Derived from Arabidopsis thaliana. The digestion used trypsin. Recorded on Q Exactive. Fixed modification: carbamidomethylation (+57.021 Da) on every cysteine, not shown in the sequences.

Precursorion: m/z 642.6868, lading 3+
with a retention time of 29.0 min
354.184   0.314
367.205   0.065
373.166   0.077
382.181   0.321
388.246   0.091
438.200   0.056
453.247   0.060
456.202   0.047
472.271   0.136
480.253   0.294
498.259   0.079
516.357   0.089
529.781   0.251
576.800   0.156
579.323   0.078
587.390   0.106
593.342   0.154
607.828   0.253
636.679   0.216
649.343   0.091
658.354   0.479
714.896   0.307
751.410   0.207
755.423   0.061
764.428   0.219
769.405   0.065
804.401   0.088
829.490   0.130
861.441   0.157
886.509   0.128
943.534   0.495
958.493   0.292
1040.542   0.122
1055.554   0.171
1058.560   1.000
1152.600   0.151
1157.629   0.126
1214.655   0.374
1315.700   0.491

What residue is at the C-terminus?
K = lysine.

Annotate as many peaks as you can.
516.357: y5+ | 587.390: y6+ +A | 829.490: y9+ +GNA | 886.509: y10+ +G | 943.534: y11+ +G | 472.271: y11++ | 1058.560: y12+ +D | 529.781: y12++ | 1157.629: y13+ +V | 579.323: y13++ | 1214.655: y14+ +G | 607.828: y14++ | 1315.700: y15+ +T | 658.354: y15++ | 714.896: y16++ +I | 764.428: y17++ +V | 1040.542: b12+ | 649.343: y15-H2O++ | 755.423: y17-H2O++ | 480.253: b6-H2O+ | 593.342: b7-H2O+ | 751.410: b9-H2O+ | 636.679: precursor-H2O+++

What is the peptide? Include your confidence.
QGGGVVITGVDGGGNAAKAGLK (99%)

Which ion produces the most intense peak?
m/z 1058.560 is due to y12+, that is, the last 12 residues (DGGGNAAKAGLK), charge 1+.

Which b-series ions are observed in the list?
b12.

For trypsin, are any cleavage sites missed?
Cleavage was missed after K18, for a total of 1.